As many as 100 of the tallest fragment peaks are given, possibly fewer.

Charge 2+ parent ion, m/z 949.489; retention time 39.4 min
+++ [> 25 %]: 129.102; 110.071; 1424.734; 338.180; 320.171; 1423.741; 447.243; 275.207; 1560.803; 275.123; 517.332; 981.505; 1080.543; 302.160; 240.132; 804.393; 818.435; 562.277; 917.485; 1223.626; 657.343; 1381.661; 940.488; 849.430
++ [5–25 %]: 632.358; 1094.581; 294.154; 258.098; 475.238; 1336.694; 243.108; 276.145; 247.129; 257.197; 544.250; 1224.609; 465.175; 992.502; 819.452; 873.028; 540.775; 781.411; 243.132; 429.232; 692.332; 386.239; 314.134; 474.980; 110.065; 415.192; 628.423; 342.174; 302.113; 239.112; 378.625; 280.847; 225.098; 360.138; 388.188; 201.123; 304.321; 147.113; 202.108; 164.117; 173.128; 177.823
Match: VTHHSIELYWDLEKK, 99%
Mods: none
Elemental formula: C88H132N22O25
Matched intensity: 78%
Cleavages seen: 12 of 14
Protein's organism: Homo sapiens
Neutral mass: 1896.963 Da
Stretches of unproven order: V1-T2, L12-E13
Fragment ions:
147.11  y1
275.21  y2
517.33  y4
632.36  y5
818.44  y6
981.51  y7
1094.58  y8
1223.63  y9
1336.69  y10
1423.74  y11
1560.80  y12
849.43  y13^2
201.12  b2
338.18  b3
475.24  b4
562.28  b5
804.39  b7
917.49  b8
1080.54  b9
540.78  b9^2
1381.66  b11
129.10  y1-18
257.20  y2-18
386.24  y3-18
320.17  b3-18
657.34  b6-18
173.13  a2
447.24  a4
940.49  p-18^2
225.10  internal HS
239.11  internal TH
243.13  internal IE
247.13  internal HH-28
275.12  internal HH
302.11  internal WD
465.18  internal YWD
110.07  Imm-H
1424.73  y11 iso1

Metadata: Organism(s): Homo sapiens. Proteins were subjected to digestion with trypsin. The spectra were recorded with HCD fragmentation.